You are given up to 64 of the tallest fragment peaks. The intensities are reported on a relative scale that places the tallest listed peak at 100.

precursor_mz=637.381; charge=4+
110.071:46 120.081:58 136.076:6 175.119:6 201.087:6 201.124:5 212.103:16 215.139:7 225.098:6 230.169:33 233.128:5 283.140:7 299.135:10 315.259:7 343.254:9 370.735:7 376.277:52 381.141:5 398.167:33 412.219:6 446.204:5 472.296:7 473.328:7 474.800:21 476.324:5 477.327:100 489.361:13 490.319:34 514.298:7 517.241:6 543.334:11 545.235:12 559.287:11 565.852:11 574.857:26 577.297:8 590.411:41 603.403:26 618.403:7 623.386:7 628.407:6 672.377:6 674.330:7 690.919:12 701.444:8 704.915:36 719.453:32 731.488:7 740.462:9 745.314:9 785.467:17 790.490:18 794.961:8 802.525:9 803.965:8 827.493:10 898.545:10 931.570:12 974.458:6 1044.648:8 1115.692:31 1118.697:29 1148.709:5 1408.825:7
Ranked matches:
* [TMT6plex]-FK[TMT6plex]VDLSPYPTISHINK[TMT6plex] (99%)
Mods: a TMT 6/10/11-plex tag on the N-terminus, a TMT 6/10/11-plex tag on K2 and a TMT 6/10/11-plex tag on K16
Elemental formula: C111[13C]12H195N24[15N]3O30
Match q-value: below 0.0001
Species: Mus musculus
Observed mass: 2545.495 Da
Stretches of unproven order: F1-D4, L5-S6, P9-T10
Marked peaks: [(110.071, "imm(H)"), (120.081, "imm(F)"), (136.076, "imm(Y)"), (230.169, "cleaved tag"), (370.735, "y4²⁺"), (376.277, "y1"), (474.800, "b4²⁺"), (490.319, "y2"), (565.852, "b6-H2O²⁺"), (574.857, "b6²⁺"), (603.403, "y3"), (623.386, "b7²⁺"), (704.915, "b8²⁺"), (740.462, "y4"), (794.961, "b10-H2O²⁺"), (803.965, "b10²⁺"), (827.493, "y5"), (931.570, "b4-NH3"), (1044.648, "b5-NH3"), (1148.709, "b6"), (1408.825, "b8")]
Probable second peptide in the scan: [TMT6plex]-EALELLK[TMT6plex] (2+), giving y2 489.361, b3 543.334, b4 672.377, y4 731.488, b6 898.545

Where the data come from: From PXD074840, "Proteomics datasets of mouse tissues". Derived from Mus musculus. Experimental condition: strain: C57BL/6N; sex: male and female mixed in TMT set. Enzyme: trypsin. Spectra were acquired by HCD fragmentation; the instrument was Orbitrap Exploris 240.